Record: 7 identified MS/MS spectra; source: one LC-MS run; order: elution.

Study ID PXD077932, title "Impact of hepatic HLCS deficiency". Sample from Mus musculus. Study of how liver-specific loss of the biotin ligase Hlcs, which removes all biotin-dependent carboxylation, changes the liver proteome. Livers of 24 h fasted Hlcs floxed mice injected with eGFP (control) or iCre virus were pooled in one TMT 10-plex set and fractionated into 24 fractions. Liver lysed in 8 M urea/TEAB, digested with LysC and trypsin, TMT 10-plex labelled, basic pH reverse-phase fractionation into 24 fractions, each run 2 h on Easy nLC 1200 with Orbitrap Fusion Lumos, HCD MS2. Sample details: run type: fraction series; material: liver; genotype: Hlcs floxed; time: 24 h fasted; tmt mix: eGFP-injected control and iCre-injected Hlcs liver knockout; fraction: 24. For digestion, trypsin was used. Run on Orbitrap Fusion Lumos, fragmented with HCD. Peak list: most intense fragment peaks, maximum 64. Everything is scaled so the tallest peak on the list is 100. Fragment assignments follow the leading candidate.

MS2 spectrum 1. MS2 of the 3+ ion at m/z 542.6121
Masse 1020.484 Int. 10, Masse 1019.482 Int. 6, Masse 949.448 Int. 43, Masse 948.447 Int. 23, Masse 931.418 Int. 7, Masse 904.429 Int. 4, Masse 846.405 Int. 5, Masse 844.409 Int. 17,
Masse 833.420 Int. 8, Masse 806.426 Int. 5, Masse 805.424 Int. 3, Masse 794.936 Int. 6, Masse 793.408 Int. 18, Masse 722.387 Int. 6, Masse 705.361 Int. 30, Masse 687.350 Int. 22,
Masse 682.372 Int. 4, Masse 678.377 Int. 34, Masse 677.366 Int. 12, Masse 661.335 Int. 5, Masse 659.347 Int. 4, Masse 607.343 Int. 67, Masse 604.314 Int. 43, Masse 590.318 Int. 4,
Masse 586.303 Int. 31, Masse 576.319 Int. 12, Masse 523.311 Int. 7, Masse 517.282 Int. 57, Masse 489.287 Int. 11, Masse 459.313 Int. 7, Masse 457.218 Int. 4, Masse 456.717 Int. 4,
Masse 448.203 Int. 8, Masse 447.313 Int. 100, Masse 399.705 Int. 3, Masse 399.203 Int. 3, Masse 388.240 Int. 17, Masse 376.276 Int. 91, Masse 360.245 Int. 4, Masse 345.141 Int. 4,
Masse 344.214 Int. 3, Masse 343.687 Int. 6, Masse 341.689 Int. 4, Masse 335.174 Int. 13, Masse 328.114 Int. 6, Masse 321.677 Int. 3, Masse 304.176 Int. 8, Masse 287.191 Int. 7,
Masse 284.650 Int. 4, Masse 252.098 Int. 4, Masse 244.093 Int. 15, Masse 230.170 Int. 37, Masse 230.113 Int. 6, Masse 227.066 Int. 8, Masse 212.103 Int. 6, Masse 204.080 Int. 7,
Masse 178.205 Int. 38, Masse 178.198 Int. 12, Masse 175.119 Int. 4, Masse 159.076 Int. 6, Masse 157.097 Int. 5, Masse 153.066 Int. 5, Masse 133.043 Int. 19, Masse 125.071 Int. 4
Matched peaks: 133.043 immonium C(cam), 212.103 int(TQ-H2O), 230.113 int(TQ), 230.170 tag ion, 244.093 int(QD), 287.191 b1, 304.176 y3++, 345.141 int(TQD), 360.245 a2, 376.276 y1, 388.240 b2, 447.313 y2, 489.287 a3, 517.282 b3, 576.319 a4, 586.303 b4-H2O, 590.318 y3-NH3, 604.314 b4, 607.343 y3, 677.366 a5, 678.377 y4, 687.350 b5-H2O, 705.361 b5, 793.408 y5, 805.424 a6, 833.420 b6, 931.418 b7-NH3, 948.447 b7, 1019.482 b8
Likeliest peptide: [TMT6plex]-GTESTQDAC[Carbamidomethyl]AK[TMT6plex]
Assignment confidence: confident, 99%
Not ruled out: -
Bonds covered: 10 of 10

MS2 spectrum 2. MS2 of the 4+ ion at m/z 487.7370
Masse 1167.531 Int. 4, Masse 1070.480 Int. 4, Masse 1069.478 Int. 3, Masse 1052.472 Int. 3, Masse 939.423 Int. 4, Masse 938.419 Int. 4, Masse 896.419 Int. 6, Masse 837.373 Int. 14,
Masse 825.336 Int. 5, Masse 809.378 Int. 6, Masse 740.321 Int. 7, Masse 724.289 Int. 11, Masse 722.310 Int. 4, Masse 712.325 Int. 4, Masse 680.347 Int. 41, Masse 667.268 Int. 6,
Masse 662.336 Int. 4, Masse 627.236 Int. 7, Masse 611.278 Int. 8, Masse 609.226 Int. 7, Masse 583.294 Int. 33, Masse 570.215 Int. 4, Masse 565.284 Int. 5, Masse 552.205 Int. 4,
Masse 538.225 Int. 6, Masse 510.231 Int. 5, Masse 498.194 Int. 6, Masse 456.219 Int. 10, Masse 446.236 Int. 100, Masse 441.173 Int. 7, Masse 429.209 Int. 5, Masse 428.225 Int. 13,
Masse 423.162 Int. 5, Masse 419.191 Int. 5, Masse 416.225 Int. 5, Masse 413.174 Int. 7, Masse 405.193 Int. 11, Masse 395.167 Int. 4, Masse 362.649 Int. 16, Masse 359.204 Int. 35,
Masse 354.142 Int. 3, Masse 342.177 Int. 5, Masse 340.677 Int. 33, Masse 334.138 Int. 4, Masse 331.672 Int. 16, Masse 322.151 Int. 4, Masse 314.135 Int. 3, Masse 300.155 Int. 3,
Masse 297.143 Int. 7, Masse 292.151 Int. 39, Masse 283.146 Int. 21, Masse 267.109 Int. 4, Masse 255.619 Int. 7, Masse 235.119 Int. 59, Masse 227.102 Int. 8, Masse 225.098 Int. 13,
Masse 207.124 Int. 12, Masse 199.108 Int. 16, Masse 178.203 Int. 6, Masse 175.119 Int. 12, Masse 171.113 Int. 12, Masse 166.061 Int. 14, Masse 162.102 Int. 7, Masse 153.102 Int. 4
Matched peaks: 175.119 y1, 297.143 y5++, 722.310 y6, 1052.472 y10
Likeliest peptide: [TMT6plex]-ENASPAPGTTAEEAMSR
Assignment confidence: probable, 90%
Not ruled out: -
Bonds covered: 4 of 16

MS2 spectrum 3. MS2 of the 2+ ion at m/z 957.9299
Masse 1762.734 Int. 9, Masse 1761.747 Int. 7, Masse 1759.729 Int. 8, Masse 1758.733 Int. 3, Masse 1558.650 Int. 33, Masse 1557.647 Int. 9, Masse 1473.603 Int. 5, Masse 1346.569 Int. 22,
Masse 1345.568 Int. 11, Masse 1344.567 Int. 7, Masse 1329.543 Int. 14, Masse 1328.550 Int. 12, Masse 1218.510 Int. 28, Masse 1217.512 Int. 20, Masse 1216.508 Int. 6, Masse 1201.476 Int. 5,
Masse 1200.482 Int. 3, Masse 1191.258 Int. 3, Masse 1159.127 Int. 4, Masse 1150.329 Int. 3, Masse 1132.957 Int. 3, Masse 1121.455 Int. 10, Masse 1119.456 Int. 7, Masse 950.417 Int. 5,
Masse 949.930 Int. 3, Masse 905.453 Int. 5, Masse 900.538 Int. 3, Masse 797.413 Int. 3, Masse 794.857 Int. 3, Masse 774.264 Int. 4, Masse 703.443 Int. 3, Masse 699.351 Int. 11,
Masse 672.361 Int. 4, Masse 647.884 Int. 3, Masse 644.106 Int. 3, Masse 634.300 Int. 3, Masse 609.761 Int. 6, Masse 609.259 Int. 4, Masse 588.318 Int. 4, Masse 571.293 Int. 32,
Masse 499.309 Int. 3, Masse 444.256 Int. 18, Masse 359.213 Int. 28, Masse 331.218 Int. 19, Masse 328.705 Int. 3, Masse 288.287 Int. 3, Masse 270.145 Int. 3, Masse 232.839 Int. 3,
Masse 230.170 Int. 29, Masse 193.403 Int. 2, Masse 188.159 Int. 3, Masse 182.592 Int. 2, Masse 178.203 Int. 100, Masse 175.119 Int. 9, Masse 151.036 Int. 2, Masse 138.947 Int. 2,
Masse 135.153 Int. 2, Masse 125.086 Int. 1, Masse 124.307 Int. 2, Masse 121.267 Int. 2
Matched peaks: 175.119 y1, 230.170 tag ion, 270.145 int(PTA), 331.218 a1, 359.213 b1, 444.256 y4, 571.293 b3, 699.351 b4, 1119.456 y9, 1216.508 y10, 1344.567 y11, 1345.568 y11 isotope
Likeliest peptide: [TMT6plex]-EPDQPPC[Carbamidomethyl]C[Carbamidomethyl]EEPTAR
Assignment confidence: probable, 90%
Not ruled out: -
Bonds covered: 6 of 13

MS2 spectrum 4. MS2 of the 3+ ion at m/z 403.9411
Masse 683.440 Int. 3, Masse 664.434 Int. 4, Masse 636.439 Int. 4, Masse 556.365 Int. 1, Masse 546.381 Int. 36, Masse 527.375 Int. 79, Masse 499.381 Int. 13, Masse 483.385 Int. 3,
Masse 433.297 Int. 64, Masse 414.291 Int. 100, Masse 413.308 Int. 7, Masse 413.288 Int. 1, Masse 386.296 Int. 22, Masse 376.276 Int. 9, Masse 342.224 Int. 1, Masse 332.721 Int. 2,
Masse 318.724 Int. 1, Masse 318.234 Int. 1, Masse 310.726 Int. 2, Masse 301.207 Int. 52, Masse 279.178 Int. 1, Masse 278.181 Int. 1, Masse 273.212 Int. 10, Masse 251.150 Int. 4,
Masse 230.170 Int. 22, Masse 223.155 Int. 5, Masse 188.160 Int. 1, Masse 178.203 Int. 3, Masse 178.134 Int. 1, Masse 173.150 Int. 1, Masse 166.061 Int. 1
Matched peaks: 223.155 int(LH-CO), 230.170 tag ion, 251.150 int(LH), 273.212 a1, 301.207 b1, 332.721 b4++, 342.224 y4++, 376.276 y1, 386.296 a2, 414.291 b2, 433.297 y2, 499.381 a3, 527.375 b3, 546.381 y3, 636.439 a4, 664.434 b4, 683.440 y4
Likeliest peptide: [TMT6plex]-AILHLGK[TMT6plex]
Assignment confidence: confident, 99%
Not ruled out: -
Bonds covered: 6 of 6

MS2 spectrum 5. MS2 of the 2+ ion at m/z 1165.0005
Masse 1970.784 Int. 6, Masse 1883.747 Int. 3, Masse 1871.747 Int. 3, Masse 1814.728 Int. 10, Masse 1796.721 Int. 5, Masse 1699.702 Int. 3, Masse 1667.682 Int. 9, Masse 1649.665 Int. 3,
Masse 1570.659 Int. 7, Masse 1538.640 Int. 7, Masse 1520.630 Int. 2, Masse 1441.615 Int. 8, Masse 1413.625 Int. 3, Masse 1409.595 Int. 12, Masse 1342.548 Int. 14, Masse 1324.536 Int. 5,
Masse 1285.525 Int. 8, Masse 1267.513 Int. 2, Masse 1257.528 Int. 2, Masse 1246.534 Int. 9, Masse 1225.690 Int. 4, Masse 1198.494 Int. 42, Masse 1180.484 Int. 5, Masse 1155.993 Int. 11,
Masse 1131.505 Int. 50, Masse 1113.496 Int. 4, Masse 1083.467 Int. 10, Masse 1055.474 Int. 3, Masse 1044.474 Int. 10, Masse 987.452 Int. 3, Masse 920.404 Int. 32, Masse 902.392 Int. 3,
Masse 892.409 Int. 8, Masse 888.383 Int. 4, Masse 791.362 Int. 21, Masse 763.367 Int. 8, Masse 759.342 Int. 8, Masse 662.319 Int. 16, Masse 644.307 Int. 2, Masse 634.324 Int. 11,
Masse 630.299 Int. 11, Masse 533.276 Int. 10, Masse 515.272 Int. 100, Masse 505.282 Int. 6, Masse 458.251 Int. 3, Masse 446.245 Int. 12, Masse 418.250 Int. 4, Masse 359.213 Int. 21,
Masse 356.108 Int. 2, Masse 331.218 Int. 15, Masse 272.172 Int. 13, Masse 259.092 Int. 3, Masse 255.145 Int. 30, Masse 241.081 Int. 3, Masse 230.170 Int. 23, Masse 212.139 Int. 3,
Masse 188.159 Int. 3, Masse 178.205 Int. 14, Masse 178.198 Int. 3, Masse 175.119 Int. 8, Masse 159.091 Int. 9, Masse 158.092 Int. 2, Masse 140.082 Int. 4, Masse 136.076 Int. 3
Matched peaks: 136.076 immonium Y, 158.092 y1-NH3, 159.091 immonium W, 175.119 y1, 230.170 tag ion, 241.081 int(EE-H2O), 255.145 y2-NH3, 259.092 int(EE), 272.172 y2, 331.218 a1, 359.213 b1, 418.250 a2, 446.245 b2, 458.251 y3, 505.282 a3, 515.272 y4, 533.276 b3, 630.299 y5, 634.324 a4, 644.307 b4-H2O, 662.319 b4, 759.342 y6, 763.367 a5, 791.362 b5, 888.383 y7, 892.409 a6, 902.392 b6-H2O, 920.404 b6, 987.452 y8, 1044.474 y9, 1055.474 a7, 1083.467 b7, 1113.496 y10-H2O, 1131.505 y10, 1155.993 parent-H2O++, 1180.484 b8-H2O, 1198.494 b8, 1246.534 y11, 1257.528 a9, 1267.513 b9-H2O, 1285.525 b9, 1324.536 b10-H2O, 1342.548 b10, 1409.595 y12, 1413.625 a11, 1441.615 b11, 1520.630 y13-H2O, 1538.640 y13, 1570.659 b12, 1649.665 y14-H2O, 1667.682 y14, 1699.702 b13, 1796.721 y15, 1814.728 b14, 1871.747 b15, 1883.747 y16, 1970.784 y17
Likeliest peptide: [TMT6plex]-ESSEEEYDSGVEEDGWPR
Assignment confidence: confident, 99%
Not ruled out: -
Bonds covered: 17 of 17

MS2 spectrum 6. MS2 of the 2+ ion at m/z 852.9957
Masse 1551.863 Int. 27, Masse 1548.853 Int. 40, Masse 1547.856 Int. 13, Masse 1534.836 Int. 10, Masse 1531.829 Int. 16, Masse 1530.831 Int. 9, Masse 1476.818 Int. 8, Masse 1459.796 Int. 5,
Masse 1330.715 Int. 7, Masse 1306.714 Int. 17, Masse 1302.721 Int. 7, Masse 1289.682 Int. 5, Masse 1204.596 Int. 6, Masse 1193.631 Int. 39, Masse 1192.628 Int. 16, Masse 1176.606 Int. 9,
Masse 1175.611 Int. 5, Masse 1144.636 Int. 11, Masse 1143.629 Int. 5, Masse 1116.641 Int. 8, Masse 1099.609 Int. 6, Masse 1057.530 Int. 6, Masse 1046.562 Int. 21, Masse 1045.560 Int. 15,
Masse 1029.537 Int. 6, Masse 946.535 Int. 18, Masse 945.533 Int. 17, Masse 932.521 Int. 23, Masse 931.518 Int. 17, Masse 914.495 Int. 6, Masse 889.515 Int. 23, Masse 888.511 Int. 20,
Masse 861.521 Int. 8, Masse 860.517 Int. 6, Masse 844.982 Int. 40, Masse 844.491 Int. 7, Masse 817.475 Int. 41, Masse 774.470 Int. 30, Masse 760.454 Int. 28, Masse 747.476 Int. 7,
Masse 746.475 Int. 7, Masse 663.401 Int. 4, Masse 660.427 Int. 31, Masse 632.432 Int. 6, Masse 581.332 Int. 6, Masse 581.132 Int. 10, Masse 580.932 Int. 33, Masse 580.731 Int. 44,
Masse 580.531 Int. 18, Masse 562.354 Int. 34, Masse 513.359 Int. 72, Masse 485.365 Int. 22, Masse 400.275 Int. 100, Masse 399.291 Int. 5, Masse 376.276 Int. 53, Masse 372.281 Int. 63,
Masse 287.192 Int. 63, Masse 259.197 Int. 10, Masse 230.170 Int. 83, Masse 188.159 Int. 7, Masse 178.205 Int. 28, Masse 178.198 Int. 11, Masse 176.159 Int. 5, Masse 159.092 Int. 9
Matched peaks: 159.092 immonium W, 230.170 tag ion, 259.197 a1, 287.192 b1, 372.281 a2, 376.276 y1, 400.275 b2, 485.365 a3, 513.359 b3, 562.354 y2, 632.432 a4, 660.427 b4, 663.401 y3, 746.475 a5, 760.454 y4, 774.470 b5, 817.475 y5, 860.517 a6, 888.511 b6, 914.495 y6-NH3, 931.518 y6, 945.533 b7, 946.535 b7 isotope, 1045.560 y7, 1143.629 b9, 1175.611 y8-NH3, 1192.628 y8
Likeliest peptide: [TMT6plex]-GIIFNNGPTWK[TMT6plex]
Assignment confidence: confident, 99%
Not ruled out: -
Bonds covered: 10 of 10

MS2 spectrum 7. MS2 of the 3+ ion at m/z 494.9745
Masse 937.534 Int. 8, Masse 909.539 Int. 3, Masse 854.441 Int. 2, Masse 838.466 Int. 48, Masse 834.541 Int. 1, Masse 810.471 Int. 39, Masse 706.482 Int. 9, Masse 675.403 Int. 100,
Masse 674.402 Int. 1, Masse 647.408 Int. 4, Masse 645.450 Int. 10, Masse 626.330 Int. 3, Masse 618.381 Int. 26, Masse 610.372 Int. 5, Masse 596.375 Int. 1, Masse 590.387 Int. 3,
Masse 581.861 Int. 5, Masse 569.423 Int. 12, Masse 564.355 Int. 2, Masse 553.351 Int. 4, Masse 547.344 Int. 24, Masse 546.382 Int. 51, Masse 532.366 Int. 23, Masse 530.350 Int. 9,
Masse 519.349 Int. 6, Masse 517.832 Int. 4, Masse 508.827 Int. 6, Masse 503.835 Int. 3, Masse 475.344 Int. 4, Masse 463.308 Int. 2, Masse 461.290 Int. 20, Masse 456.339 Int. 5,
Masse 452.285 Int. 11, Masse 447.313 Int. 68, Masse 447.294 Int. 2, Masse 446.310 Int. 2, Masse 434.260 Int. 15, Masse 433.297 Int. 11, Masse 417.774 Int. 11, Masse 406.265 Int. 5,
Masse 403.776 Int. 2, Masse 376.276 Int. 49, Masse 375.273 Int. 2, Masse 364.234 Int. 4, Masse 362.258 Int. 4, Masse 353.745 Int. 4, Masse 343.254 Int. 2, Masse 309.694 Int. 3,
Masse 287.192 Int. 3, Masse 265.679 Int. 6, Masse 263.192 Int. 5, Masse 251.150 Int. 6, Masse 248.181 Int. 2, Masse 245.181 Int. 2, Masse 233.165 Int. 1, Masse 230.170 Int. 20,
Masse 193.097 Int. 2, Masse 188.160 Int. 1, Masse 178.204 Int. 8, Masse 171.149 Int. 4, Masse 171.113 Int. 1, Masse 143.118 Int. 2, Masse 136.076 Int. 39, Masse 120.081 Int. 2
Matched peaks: 120.081 immonium F, 136.076 immonium Y, 143.118 int(VA-CO), 171.113 int(VA), 230.170 tag ion, 287.192 b1, 376.276 y1, 406.265 a2, 434.260 b2, 447.313 y2, 519.349 a3, 546.382 y3, 547.344 b3, 590.387 a4, 618.381 b4, 645.450 y4, 647.408 a5, 675.403 b5, 810.471 a6, 838.466 b6, 909.539 a7, 937.534 b7
Likeliest peptide: [TMT6plex]-GFLAGYVVAK[TMT6plex]
Assignment confidence: confident, 99%
Not ruled out: -
Bonds covered: 9 of 9